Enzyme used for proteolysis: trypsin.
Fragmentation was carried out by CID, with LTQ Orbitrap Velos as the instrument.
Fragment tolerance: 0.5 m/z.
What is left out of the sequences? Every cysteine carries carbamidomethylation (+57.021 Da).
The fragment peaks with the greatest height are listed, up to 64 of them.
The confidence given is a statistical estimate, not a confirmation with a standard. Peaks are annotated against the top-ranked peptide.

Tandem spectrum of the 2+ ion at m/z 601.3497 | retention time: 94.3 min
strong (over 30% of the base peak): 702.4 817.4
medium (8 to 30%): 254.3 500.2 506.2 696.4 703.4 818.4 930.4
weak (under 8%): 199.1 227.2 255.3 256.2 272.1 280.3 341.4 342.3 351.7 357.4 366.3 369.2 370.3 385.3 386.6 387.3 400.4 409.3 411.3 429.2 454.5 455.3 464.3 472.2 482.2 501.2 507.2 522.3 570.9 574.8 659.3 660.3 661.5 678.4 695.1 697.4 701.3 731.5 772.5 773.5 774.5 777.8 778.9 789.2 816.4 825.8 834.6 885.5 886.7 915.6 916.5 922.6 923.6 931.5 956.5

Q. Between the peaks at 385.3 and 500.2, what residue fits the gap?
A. A residue mass of 115.0, that of aspartate (D), matches the observed gap of 114.9.

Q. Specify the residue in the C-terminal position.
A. R, that is, arginine.

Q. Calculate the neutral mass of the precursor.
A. The m/z less the proton mass (1.00728), all multiplied by 2, is 1200.685 Da.

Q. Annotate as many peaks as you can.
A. 280.3 y2 +VR(+6), 506.2 y4 +PE, 702.4 y6 +PV, 351.7 y6(2+), 817.4 y7 +D, 930.4 y8 +L, 522.3 y9(2+) +L, 272.1 b3 +ASL, 385.3 b4 +L, 500.2 b5 +D, 696.4 b7 +PV, 254.3 b3-H2O, 482.2 b5-H2O, 501.2 b5 iso1, 507.2 y4 iso1, 697.4 b7 iso1, 703.4 y6 iso1, 818.4 y7 iso1, 931.5 y8 iso1

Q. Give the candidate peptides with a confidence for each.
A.
- ASLLDPVPEVR(+6): 99%

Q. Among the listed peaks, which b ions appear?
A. b3, b4, b5 and b7.